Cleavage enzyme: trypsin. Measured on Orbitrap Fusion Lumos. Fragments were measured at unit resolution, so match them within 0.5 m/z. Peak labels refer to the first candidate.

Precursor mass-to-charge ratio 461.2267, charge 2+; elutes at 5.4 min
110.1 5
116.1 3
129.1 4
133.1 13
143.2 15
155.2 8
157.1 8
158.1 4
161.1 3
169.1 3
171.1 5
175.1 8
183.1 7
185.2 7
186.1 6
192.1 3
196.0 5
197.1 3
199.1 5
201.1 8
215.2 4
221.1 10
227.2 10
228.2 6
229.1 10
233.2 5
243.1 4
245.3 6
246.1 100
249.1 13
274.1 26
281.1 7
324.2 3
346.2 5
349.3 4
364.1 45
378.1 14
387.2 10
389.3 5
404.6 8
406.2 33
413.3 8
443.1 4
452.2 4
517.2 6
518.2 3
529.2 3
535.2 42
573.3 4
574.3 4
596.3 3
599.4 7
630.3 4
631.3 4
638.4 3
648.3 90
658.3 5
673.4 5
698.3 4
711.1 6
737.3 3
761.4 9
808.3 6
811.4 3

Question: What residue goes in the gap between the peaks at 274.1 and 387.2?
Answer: A gap of 113.1 fits leucine or isoleucine (L/I), residue mass 113.1.

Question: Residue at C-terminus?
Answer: R, arginine.

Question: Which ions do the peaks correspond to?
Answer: 175.1 y1; 349.3 y3; 406.2 y4; 535.2 y5; 648.3 y6; 761.4 y7; 274.1 b2; 387.2 b3; 573.3 b5; 157.1 y1-H2O; 517.2 y5-H2O; 630.3 y6-H2O; 133.1 a1; 246.1 a2

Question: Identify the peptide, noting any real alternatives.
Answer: {"C[Carbamidomethyl]LLEGSSR": 0.99}

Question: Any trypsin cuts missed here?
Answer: No.

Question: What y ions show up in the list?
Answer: y1, y3, y4, y5, y6 and y7.

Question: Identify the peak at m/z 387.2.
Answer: The ion at m/z 387.2 is b3, corresponding to the first 3 residues (CLL), charge 1+.